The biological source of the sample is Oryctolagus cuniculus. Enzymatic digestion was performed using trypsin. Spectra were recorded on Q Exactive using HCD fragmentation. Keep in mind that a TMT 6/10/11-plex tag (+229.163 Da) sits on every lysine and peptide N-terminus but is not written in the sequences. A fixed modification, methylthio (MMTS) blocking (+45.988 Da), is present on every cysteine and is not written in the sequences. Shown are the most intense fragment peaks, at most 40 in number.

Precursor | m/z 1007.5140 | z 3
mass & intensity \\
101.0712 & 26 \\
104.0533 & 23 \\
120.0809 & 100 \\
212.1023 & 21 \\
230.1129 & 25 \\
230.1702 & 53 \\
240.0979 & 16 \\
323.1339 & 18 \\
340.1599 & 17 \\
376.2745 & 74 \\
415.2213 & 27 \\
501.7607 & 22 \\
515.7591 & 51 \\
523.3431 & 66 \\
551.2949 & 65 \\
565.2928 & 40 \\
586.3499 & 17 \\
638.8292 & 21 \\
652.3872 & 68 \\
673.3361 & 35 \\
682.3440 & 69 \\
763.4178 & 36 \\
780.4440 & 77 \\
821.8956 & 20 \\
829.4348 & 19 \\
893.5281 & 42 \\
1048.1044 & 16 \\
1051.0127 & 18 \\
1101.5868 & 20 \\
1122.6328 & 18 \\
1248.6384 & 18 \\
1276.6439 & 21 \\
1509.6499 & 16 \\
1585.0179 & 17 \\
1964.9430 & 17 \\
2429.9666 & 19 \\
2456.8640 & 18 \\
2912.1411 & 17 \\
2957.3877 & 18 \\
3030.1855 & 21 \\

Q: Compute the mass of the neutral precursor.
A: 3019.520 Da, which is the difference m/z − 1.00728 multiplied by 3.

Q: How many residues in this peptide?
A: 22 residues in total.

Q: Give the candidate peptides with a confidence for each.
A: RAEGAN[+0.9840]SNVFSMFEQTQIQEFK (very likely, 95%)

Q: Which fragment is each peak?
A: y1 (376.27), y2 (523.34), y3 (652.39), y4 (780.44), y5 (893.53), y7 (1122.63), b3 (586.35), b6 (829.43), b6^2 (415.22), b8^2 (515.76), b9^2 (565.29), b10 (1276.64), b10^2 (638.83), b11^2 (682.34), y4-NH3 (763.42), b11-H2O^2 (673.34), internal QT-H2O (212.10), internal QT (230.11), imm. Q (101.07), imm. M (104.05), imm. F (120.08), tag ion (230.17)

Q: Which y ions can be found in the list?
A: y1, y2, y3, y4, y5 and y7.

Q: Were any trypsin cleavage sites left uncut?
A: Yes: after R1 (1 in all).

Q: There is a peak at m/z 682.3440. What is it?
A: What appears at m/z 682.3440 is b11^2, namely the first 11 residues (RAEGANSNVFS), charge 2+.

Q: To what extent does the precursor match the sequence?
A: The expected m/z is 1007.5111, making the error +2.9 ppm.